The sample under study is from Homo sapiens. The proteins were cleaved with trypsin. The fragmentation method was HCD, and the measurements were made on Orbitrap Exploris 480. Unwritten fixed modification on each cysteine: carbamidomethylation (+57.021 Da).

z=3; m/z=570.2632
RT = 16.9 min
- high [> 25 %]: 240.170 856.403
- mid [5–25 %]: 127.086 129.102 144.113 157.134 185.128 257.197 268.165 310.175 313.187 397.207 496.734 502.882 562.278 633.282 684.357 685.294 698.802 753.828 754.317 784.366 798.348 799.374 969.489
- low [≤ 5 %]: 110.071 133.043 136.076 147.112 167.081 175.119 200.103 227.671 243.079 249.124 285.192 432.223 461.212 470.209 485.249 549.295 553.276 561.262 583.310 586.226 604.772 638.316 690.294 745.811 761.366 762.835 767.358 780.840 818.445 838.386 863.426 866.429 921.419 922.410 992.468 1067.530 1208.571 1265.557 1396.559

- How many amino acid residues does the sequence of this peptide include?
  Residue count: 15.

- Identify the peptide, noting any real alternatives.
  IAQMGSEAHVNTCYK
Confidence: 99%

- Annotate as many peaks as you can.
  698.802 is y12²⁺, 754.317 is y13-NH3²⁺, 633.282 is y11²⁺, 798.348 is y14²⁺, 185.128 is b2, 157.134 is a2, 129.102 is y1-H2O, 784.366 is y6, 753.828 is y13-H2O²⁺, 685.294 is y5, 313.187 is b3, 496.734 is y8²⁺, 310.175 is y2, 1265.557 is y11, 285.192 is a3, 921.419 is y7, 136.076 is immonium Y, 762.835 is y13²⁺, 147.112 is y1, 133.043 is immonium C(cam), 992.468 is y8, 461.212 is y7²⁺, 110.071 is immonium H, 690.294 is y12-NH3²⁺, 604.772 is y10²⁺, 470.209 is y3